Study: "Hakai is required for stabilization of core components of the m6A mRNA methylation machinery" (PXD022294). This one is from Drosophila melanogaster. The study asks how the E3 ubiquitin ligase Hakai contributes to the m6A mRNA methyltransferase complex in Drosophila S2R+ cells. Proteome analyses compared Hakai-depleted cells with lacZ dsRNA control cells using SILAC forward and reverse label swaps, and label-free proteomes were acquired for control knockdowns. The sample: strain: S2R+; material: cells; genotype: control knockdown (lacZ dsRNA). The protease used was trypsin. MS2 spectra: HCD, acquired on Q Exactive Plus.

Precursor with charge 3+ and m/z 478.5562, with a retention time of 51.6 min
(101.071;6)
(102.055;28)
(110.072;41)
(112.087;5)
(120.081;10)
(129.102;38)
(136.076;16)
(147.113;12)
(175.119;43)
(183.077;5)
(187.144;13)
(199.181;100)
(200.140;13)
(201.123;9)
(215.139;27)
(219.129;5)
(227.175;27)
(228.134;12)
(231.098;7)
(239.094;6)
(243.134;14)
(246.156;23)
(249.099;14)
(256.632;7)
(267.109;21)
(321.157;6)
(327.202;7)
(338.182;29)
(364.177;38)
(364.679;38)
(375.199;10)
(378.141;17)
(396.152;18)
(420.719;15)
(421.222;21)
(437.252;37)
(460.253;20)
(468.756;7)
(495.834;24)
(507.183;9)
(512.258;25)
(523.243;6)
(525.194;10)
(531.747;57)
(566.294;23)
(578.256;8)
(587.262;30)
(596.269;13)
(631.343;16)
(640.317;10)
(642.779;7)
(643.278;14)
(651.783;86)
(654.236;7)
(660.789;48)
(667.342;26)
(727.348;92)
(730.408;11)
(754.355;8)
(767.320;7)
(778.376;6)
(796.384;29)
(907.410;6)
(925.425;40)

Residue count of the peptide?
11 residues.

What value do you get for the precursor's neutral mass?
Taking the proton mass 1.00728 off the m/z and then multiplying by 3 gives 1432.647 Da.

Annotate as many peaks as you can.
175.12 -> y1 +R, 338.18 -> y2 +Y, 437.25 -> y3 +V, 219.13 -> y3^2, 566.29 -> y4 +E, 667.34 -> y5 +T, 796.38 -> y6 +E, 925.43 -> y7 +E, 531.75 -> y8^2 +H, 596.27 -> y9^2 +E, 660.79 -> y10^2 +E, 243.13 -> b2 +IE, 767.32 -> b6, 321.16 -> y2-NH3, 778.38 -> y6-H2O, 907.41 -> y7-H2O, 587.26 -> y9-H2O^2, 651.78 -> y10-H2O^2, 215.14 -> a2, 231.10 -> int ET, 249.10 -> int EH-H2O, 267.11 -> int EH, 378.14 -> int EEH-H2O, 396.15 -> int EEH, 525.19 -> int EEHE, 102.06 -> imm(E), 110.07 -> imm(H), 112.09 -> imm(R-NH3), 136.08 -> imm(Y)

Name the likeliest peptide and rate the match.
IEEHEETEVYR [99%]

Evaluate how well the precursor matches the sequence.
By calculation the m/z is 478.5563, which means an error of -0.2 ppm.